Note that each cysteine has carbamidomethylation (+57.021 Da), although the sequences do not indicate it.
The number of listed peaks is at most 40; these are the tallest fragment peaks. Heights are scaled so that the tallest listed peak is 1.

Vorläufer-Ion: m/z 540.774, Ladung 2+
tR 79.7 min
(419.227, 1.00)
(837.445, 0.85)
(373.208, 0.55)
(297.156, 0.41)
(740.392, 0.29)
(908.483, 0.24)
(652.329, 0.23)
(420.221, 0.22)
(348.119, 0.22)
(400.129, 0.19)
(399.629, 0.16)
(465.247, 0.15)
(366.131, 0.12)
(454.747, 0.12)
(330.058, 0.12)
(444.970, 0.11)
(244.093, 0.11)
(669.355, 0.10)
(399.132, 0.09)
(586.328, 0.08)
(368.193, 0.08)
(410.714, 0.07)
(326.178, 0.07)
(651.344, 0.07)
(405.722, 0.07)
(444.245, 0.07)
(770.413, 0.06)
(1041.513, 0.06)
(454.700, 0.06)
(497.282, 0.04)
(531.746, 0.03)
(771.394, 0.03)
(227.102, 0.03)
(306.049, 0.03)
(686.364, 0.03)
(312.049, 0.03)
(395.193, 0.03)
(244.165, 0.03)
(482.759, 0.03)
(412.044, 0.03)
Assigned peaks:
227.102,internal PE
244.093,b2
297.156,internal PAQ
326.178,y6-H2O^2
368.193,internal APAQ
373.208,y3
395.193,internal PAPE
410.714,y8-NH3^2
419.227,y8^2
444.245,y4
454.747,y9^2
465.247,internal PAQPA
651.344,y6-H2O
652.329,y6-NH3
669.355,y6
740.392,y7
837.445,y8
908.483,y9
Hits:
#1 [Carbamyl]-EAPAQPAPEK (near certain)
Bond coverage: 6 of 9; Source protein: Splicing factor 3A subunit 2 (SF3A2, Q15428); Protein positions: 92-101; Protein's organism: Homo sapiens; Measured neutral mass: 1079.533 Da; Residues the ladder does not order: Q5-P6, P8-K10

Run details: Sample organism: Homo sapiens. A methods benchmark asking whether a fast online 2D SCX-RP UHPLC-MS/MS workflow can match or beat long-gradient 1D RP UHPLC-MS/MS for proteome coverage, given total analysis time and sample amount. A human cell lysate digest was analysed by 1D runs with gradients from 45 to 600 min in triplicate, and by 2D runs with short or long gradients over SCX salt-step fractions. Sample conditions: run type: fraction series; material: cell lysate tryptic digest; method: 2D SCX-RP UHPLC-MS/MS, long gradients; fraction: SCX flow-through. Proteins were cut into peptides with trypsin. The spectra were recorded with HCD fragmentation.